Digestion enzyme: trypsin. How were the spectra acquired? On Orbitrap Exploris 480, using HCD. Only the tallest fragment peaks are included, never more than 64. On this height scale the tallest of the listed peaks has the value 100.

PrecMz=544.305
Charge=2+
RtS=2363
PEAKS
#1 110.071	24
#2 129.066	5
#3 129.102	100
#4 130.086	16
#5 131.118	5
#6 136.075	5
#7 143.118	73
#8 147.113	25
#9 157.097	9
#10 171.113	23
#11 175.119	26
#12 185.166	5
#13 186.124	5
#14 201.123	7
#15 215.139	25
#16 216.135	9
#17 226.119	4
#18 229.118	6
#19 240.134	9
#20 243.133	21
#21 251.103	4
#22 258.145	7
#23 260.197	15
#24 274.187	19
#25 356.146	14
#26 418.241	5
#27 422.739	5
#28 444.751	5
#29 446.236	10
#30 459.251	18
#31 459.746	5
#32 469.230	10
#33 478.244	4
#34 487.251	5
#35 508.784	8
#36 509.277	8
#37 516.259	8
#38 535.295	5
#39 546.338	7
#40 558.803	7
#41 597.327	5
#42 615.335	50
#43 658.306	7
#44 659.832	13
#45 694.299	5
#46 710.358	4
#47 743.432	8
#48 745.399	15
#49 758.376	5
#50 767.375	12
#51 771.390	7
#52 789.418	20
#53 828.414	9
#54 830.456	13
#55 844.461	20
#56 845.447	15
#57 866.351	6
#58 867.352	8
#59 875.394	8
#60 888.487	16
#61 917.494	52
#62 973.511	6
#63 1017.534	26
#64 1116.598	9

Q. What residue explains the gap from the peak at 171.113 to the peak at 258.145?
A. Delta = 87.032; match: serine (S) (residue mass 87.032).

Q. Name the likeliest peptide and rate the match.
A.
1. AVSSKPEEIK (prob. 0.99)

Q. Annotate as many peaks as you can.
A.
129.102 → y1-H2O
130.086 → y1-NH3
143.118 → a2
147.113 → y1
171.113 → b2
240.134 → b3-H2O
258.145 → b3
260.197 → y2
356.146 → internal PEE
459.251 → y8^2
469.230 → internal PEEI
508.784 → y9^2
535.295 → p-H2O^2
597.327 → y5-H2O
615.335 → y5
743.432 → y6
828.414 → b8
830.456 → y7
917.494 → y8
Probable co-eluting peptide: VGGTSDVEVNEKKDR (3+, m/z 544.94): b2 157.097, y1 175.119, y3 418.241, y4 546.338, y6 789.418, y7 888.487, y8 1017.534, y9 1116.598